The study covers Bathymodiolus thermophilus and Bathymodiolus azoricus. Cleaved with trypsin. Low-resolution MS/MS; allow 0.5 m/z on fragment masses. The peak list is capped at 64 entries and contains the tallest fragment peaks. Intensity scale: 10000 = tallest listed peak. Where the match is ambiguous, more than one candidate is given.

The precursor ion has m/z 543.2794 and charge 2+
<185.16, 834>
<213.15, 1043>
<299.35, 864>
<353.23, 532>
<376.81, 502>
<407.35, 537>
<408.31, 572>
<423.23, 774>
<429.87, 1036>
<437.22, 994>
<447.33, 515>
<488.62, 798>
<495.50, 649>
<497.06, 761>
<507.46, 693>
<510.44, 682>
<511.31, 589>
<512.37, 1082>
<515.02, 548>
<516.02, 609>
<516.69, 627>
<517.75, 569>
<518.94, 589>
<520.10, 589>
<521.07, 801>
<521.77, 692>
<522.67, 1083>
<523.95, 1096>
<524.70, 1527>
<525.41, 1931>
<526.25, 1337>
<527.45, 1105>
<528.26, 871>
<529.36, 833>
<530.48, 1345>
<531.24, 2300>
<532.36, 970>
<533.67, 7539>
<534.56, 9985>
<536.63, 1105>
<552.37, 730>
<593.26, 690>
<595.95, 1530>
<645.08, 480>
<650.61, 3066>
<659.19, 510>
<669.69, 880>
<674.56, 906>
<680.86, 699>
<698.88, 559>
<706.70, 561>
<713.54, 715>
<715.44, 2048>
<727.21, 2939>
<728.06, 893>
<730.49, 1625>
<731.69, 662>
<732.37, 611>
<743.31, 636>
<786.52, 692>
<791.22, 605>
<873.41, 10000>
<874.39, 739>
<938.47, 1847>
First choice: IVSAYEKFE (0.99)
Mods: none | Elemental formula: C51H76N10O16 | Calculated mass: 1084.5441 Da | Intensity explained: 35% | Bond coverage: 6 of 8 | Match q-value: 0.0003 | Observed mass: 1084.544 Da
Fragment assignments: 423.23 = y3 | 552.37 = y4 | 715.44 = y5 | 786.52 = y6 | 873.41 = y7 | 437.22 = y7++ | 213.15 = b2 | 938.47 = b8 | 353.23 = b4-H2O | 185.16 = a2 | 534.56 = precursor-H2O++ | 874.39 = y7 13C